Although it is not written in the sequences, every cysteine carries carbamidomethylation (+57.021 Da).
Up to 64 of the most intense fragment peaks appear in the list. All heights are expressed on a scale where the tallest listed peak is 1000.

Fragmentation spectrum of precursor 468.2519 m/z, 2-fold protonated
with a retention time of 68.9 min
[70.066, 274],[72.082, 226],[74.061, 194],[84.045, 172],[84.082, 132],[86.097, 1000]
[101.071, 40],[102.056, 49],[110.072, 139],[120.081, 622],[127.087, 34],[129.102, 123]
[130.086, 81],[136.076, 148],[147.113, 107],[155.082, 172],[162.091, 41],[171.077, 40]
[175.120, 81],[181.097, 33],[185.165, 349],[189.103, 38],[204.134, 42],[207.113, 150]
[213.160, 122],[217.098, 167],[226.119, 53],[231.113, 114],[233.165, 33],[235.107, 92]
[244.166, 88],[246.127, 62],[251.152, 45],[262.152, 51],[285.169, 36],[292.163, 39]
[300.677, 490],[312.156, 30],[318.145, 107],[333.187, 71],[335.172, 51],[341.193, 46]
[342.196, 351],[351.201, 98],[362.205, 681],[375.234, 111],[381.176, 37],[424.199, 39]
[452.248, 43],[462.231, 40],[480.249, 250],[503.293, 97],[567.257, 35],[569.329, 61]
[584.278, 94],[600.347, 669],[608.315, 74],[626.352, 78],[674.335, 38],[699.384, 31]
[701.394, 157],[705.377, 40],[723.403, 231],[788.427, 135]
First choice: FSTPQISR
Est. probability: 99%
Mods: none; Formula: C41H66N12O13; Monoisotopic mass: 934.4872 Da; Backbone bonds with an ion: 7 of 7; From protein: Endonuclease CUE2 (CUE2, P36075); Residues: 306-313; Organism: Saccharomyces cerevisiae; Measured neutral mass: 934.489 Da; Stretches of unproven order: none
Ion assignments:
[70.066, 274] [imm(P)],[72.082, 226] [?],[74.061, 194] [imm(T)],[84.045, 172] [imm(Q-NH3)],[84.082, 132] [?],[86.097, 1000] [imm(L/I)]
[101.071, 40] [imm(Q)],[102.056, 49] [?],[110.072, 139] [?],[120.081, 622] [imm(F)],[127.087, 34] [?],[129.102, 123] [?]
[130.086, 81] [?],[136.076, 148] [?],[147.113, 107] [?],[155.082, 172] [?],[162.091, 41] [?],[171.077, 40] [?]
[175.120, 81] [y_1],[181.097, 33] [?],[185.165, 349] [?],[189.103, 38] [?],[204.134, 42] [?],[207.113, 150] [a_2]
[213.160, 122] [?],[217.098, 167] [b_2-H2O],[226.119, 53] [PQ internal],[231.113, 114] [?],[233.165, 33] [?],[235.107, 92] [b_2]
[244.166, 88] [?],[246.127, 62] [?],[251.152, 45] [?],[262.152, 51] [y_2],[285.169, 36] [?],[292.163, 39] [y_5-NH3(2+)]
[300.677, 490] [y_5(2+)],[312.156, 30] [?],[318.145, 107] [b_3-H2O],[333.187, 71] [?],[335.172, 51] [?],[341.193, 46] [?]
[342.196, 351] [y_6-H2O(2+)],[351.201, 98] [y_6(2+)],[362.205, 681] [?],[375.234, 111] [y_3],[381.176, 37] [?],[424.199, 39] [?]
[452.248, 43] [?],[462.231, 40] [?],[480.249, 250] [?],[503.293, 97] [y_4],[567.257, 35] [?],[569.329, 61] [?]
[584.278, 94] [?],[600.347, 669] [y_5],[608.315, 74] [?],[626.352, 78] [?],[674.335, 38] [?],[699.384, 31] [?]
[701.394, 157] [y_6],[705.377, 40] [?],[723.403, 231] [?],[788.427, 135] [y_7]

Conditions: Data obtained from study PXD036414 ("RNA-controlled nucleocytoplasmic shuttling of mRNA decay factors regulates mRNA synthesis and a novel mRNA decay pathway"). This one is from Saccharomyces cerevisiae. Recorded for this sample: treatment: anti-FLAG pull-down (bait Xrn1-FLAG); extract: SDS-PAGE in-gel tryptic digest. Proteins were cut into peptides with trypsin. The measurements used Q Exactive as the mass spectrometer and HCD for fragmentation.